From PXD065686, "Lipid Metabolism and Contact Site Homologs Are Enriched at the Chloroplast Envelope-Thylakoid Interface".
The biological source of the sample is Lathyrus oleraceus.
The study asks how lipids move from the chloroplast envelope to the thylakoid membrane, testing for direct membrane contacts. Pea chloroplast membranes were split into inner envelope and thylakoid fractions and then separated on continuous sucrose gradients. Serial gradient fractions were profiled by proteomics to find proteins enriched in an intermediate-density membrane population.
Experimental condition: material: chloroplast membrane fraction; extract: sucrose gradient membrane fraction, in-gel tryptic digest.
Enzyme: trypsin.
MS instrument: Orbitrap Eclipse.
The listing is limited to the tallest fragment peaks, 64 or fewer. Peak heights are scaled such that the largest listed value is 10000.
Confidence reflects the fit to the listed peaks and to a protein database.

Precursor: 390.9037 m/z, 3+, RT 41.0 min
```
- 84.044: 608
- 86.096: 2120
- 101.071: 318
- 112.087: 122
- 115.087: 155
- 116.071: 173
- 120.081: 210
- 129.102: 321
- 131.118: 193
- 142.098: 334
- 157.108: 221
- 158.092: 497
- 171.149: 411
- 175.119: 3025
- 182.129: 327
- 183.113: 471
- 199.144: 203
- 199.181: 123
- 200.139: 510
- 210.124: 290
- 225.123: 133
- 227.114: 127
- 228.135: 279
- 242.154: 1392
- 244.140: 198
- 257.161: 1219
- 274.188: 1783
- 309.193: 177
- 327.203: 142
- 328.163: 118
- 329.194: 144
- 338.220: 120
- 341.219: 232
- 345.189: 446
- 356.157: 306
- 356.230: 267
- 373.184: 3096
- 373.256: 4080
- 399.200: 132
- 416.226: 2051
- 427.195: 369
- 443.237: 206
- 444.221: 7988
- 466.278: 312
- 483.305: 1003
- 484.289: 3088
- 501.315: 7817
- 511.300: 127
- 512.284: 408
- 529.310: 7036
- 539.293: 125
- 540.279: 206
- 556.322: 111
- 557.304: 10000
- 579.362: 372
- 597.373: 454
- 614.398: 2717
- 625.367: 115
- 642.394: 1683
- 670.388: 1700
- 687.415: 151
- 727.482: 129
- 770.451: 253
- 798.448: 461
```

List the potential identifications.
RSEALLQVVR (prob. 99%)

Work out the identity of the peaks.
| m/z | ion |
|---|---|
| 84.044 | immonium E-H2O |
| 86.096 | immonium L/I |
| 101.071 | immonium Q |
| 112.087 | immonium R-NH3 |
| 157.108 | y1-H2O |
| 158.092 | y1-NH3 |
| 171.149 | int. VV-CO |
| 175.119 | y1 |
| 199.144 | int. VV |
| 200.139 | int. QV-CO |
| 227.114 | b2-NH3 |
| 228.135 | int. QV |
| 244.140 | b2 |
| 257.161 | y2-NH3 |
| 274.188 | y2 |
| 327.203 | int. QVV |
| 341.219 | int. LQV |
| 345.189 | a3 |
| 356.157 | b3-NH3 |
| 356.230 | y3-NH3 |
| 373.184 | b3 |
| 373.256 | y3 |
| 416.226 | a4 |
| 427.195 | b4-NH3 |
| 444.221 | b4 |
| 483.305 | y4-H2O |
| 484.289 | y4-NH3 |
| 501.315 | y4 |
| 529.310 | a5 |
| 539.293 | b5-H2O |
| 540.279 | b5-NH3 |
| 557.304 | b5 |
| 597.373 | y5-NH3 |
| 614.398 | y5 |
| 642.394 | a6 |
| 670.388 | b6 |
| 727.482 | y6 |
| 770.451 | a7 |
| 798.448 | b7 |

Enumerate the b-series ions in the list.
b2, b3, b4, b5, b6 and b7.

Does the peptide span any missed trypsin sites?
Missed sites: 1, after R1.

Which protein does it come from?
Translocase of chloroplast 34 (TOC34, Q41009, Pisum sativum), residues 181 to 190.

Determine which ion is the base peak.
For m/z 557.304, the assignment is b5: the first 5 residues (RSEAL), charge 1+.